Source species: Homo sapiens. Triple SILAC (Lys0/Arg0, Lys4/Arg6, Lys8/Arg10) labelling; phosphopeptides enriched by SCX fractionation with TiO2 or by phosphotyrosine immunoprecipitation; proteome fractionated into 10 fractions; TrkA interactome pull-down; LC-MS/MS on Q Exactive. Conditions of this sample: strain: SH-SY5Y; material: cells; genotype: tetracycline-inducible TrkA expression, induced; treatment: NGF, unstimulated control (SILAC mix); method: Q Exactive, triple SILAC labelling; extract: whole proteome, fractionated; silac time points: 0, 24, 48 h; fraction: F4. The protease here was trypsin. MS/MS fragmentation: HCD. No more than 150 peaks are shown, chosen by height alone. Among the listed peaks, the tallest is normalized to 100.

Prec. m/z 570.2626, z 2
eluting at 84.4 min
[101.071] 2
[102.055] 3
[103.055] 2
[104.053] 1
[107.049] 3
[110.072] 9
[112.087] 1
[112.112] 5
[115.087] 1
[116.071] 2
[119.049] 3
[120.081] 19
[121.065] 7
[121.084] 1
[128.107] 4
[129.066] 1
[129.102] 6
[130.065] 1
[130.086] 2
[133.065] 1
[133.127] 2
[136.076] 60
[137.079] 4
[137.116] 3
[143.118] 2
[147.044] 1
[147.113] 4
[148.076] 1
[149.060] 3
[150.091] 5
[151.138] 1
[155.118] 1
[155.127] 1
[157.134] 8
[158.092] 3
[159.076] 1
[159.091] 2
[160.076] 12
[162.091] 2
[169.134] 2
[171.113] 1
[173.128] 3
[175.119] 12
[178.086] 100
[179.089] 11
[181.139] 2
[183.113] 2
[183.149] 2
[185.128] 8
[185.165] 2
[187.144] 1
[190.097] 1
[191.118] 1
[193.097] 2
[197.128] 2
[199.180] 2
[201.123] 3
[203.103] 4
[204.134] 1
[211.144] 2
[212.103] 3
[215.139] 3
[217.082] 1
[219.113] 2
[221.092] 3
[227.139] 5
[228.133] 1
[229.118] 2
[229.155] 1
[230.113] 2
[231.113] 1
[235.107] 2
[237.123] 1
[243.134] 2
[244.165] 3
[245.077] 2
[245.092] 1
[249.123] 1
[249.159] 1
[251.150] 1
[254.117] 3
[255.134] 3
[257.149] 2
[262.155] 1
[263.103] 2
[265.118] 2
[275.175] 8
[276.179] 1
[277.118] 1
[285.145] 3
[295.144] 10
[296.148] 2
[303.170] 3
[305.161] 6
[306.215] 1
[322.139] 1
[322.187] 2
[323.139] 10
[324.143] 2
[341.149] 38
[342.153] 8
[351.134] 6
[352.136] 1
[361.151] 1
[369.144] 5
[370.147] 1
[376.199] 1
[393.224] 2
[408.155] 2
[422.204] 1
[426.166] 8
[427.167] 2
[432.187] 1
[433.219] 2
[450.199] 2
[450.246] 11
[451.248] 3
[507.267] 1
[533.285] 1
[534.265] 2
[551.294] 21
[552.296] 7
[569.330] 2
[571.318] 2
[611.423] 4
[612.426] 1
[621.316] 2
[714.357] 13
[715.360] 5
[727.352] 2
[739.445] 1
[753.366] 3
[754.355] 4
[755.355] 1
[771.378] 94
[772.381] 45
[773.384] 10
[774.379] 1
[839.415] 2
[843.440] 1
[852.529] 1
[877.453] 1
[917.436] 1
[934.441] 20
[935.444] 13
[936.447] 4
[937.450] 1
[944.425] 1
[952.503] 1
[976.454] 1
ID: (+42.01)-YYGYTGAFR (prob. 0.99)
PTMs: acetylation on the N-terminus
Precursor mass error: +2.0 ppm
Explained intensity: 70%
Bonds covered: 8 of 8
Neutral mass: 1138.511 Da
Stretches of unproven order: none
Fragment assignments: 101.071 -> int GA-CO | 112.087 -> imm(R-NH3) | 120.081 -> imm(F) | 121.084 -> imm(F) iso1 | 129.066 -> int GA | 136.076 -> imm(Y) | 137.079 -> imm(Y) iso1 | 158.092 -> y1-NH3 | 159.076 -> int TG | 175.119 -> y1 | 178.086 -> a1 | 179.089 -> a1 iso1 | 191.118 -> int AF-CO | 193.097 -> int YG-CO | 212.103 -> int TGA-H2O | 219.113 -> int AF | 221.092 -> int YG | 230.113 -> int TGA | 237.123 -> int YT-CO | 265.118 -> int YT | 305.161 -> y2-NH3 | 322.139 -> int GYT | 322.187 -> y2 | 341.149 -> a2 | 342.153 -> a2 iso1 | 351.134 -> b2-H2O | 352.136 -> b2-H2O iso1 | 369.144 -> b2 | 370.147 -> b2 iso1 | 376.199 -> y3-NH3 | 393.224 -> y3 | 408.155 -> b3-H2O | 426.166 -> b3 | 427.167 -> b3 iso1 | 433.219 -> y4-NH3 | 450.246 -> y4 | 451.248 -> y4 iso1 | 533.285 -> y5-H2O | 534.265 -> y5-NH3 | 551.294 -> y5 | 552.296 -> y5 iso1 | 714.357 -> y6 | 715.360 -> y6 iso1 | 753.366 -> y7-H2O | 754.355 -> y7-NH3 | 755.355 -> y7-NH3 iso1 | 771.378 -> y7 | 772.381 -> y7 iso1 | 773.384 -> y7 iso2 | 934.441 -> y8 | 935.444 -> y8 iso1 | 936.447 -> y8 iso2 | 937.450 -> y8 iso3